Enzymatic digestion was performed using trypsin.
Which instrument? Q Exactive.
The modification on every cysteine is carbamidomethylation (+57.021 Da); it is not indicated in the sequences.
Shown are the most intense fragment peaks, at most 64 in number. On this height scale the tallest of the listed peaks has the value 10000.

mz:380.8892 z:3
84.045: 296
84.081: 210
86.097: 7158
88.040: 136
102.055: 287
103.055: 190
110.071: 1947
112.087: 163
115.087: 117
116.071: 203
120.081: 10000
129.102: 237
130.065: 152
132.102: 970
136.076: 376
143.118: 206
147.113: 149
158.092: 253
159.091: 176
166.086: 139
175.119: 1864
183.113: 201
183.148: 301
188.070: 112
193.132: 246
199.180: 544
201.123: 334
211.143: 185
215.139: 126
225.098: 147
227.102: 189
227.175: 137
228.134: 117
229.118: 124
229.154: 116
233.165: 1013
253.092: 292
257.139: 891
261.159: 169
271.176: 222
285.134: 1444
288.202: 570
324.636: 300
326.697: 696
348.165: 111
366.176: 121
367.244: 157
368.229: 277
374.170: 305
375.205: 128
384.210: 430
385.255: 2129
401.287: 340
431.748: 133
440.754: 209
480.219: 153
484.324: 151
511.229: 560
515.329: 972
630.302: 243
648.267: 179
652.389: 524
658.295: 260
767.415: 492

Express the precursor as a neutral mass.
First m/z − 1.00728, then × 3: 1139.646 Da.

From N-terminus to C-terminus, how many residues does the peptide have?
It has 9 residues.

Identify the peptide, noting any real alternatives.
FLLDHNLLR (0.99)

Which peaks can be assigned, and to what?
ion	m/z
imm F	120.081
imm L/I	86.097
imm H	110.071
y1	175.119
a2	233.165
y4	515.329
y5++	326.697
y2	288.202
int LL-CO	199.180
y5	652.389
y6	767.415
y6++	384.210
y3	401.287
int LD-CO	201.123
int DH	253.092
y1-NH3	158.092
y2-NH3	271.176
y7++	440.754
b2	261.159
imm R-NH3	112.087
int LDHN	480.219
int DH-CO	225.098
int LL	227.175
imm D	88.040
y7-H2O++	431.748
y6-H2O++	375.205
int LD	229.118
int LDH	366.176
int NL	228.134

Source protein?
D-arabinitol 2-dehydrogenase [ribulose-forming] (wu:fd55e12, Q5BLE6), residues 204 to 212; it is shared, with other genes numbering 1.

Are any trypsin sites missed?
It has none.

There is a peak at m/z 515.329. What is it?
The peak at m/z 515.329 is assigned to y4, which represents the last 4 residues (NLLR), charge 1+.